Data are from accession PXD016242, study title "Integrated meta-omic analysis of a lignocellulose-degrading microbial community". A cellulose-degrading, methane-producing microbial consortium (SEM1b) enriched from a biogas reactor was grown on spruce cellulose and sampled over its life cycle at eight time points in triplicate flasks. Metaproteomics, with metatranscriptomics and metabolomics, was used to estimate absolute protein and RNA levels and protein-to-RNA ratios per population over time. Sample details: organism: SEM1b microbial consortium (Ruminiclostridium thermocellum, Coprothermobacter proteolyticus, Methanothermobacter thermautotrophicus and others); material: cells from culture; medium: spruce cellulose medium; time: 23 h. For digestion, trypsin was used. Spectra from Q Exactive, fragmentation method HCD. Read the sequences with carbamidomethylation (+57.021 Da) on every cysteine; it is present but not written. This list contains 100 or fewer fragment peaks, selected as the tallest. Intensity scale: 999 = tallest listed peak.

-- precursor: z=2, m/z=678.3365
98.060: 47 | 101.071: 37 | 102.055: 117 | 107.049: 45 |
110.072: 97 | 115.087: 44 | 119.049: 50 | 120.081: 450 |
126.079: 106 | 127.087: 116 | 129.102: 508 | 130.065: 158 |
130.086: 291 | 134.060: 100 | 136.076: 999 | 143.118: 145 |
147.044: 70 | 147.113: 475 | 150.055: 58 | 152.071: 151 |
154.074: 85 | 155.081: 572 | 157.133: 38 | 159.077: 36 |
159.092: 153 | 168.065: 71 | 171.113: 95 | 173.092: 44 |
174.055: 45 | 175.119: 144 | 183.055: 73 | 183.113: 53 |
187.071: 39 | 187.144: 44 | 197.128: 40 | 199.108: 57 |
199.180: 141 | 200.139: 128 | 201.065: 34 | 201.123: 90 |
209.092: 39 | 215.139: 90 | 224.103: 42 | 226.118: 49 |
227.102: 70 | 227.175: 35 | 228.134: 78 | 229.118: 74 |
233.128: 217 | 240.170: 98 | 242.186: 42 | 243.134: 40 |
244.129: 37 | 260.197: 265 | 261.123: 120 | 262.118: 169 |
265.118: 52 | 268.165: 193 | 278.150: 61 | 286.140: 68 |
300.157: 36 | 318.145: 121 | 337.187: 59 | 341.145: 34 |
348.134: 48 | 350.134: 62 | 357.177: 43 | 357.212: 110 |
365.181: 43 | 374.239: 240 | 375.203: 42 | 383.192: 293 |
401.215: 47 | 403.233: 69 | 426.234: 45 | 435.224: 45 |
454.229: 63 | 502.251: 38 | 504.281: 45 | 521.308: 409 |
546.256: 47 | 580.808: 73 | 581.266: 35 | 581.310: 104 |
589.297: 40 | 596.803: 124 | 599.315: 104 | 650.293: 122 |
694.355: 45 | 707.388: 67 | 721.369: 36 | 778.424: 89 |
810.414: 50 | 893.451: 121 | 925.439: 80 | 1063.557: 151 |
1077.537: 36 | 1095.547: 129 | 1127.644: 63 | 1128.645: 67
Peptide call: YPGLDAW(+31.99)FNLK
Confidence in the match: weak
Alternatives: n/a
Explained peaks: imm(Y) = 136.076 | y1-H2O = 129.102 | y1 = 147.113 | imm(F) = 120.081 | y4 = 521.308 | int. PGLD = 383.192 | y1-NH3 = 130.086 | y2 = 260.197 | y3 = 374.239 | a2 = 233.128 | int. PGL = 268.165 | imm(W) = 159.092 | y9 = 1095.547 | y10++ = 596.803 | b3 = 318.145 | b2 = 261.123 | y3-NH3 = 357.212 | y7 = 925.439 | int. GLD = 286.140 | int. PGLDA = 454.229 | y6 = 810.414 | b5 = 546.256 | y4-NH3 = 504.281 | int. GLDA = 357.177 | y2-H2O = 242.186 | int. FNL = 375.203 | int. LDA = 300.157 | y9-H2O = 1077.537